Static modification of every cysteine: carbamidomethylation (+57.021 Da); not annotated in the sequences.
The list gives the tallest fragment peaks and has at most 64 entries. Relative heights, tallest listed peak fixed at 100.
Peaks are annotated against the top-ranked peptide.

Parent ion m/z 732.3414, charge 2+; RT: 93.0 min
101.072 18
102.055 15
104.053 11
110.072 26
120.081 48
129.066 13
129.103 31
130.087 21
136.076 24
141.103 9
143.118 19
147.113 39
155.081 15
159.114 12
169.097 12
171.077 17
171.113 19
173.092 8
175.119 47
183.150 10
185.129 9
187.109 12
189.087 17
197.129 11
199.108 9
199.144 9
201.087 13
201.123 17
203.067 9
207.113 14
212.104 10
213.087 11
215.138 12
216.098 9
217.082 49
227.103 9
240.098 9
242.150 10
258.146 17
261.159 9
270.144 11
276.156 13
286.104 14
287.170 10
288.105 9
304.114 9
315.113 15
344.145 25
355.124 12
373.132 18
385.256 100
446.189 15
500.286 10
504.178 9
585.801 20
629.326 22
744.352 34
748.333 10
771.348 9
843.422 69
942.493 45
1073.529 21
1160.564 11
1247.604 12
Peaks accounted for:
175.119	y1 +R
385.256	y3 +PL
500.286	y4 +D
629.326	y5 +E
744.352	y6 +D
843.422	y7 +V
942.493	y8 +V
1073.529	y9 +M
1160.564	y10 +S
1247.604	y11 +S
217.082	b2 +TD
304.114	b3 +S
286.104	b3-H2O
373.132	b4-H2O
504.178	b5-H2O
189.087	a2
199.144	internal VV
203.067	internal DS
213.087	internal DP
344.145	internal VDE
102.055	immonium E
104.053	immonium M
Likeliest peptide: TDSSMVVDEDPLR - 99%
Formula: C59H98N16O25S | Calculated mass: 1462.6610 Da | Precursor error: +5.0 ppm | Matched intensity: 47% | Neutral mass: 1462.668 Da | Stretches of unproven order: T1-D2, P11-L12

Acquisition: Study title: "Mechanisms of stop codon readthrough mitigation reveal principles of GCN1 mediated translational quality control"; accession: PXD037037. The study's record names Caenorhabditis elegans and Homo sapiens. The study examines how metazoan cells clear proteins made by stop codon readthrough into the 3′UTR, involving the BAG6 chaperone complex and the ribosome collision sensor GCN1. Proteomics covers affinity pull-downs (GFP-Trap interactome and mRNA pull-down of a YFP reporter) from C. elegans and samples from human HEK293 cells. Digestion was done with trypsin. The instrument was Q Exactive HF, and the fragmentation method was HCD.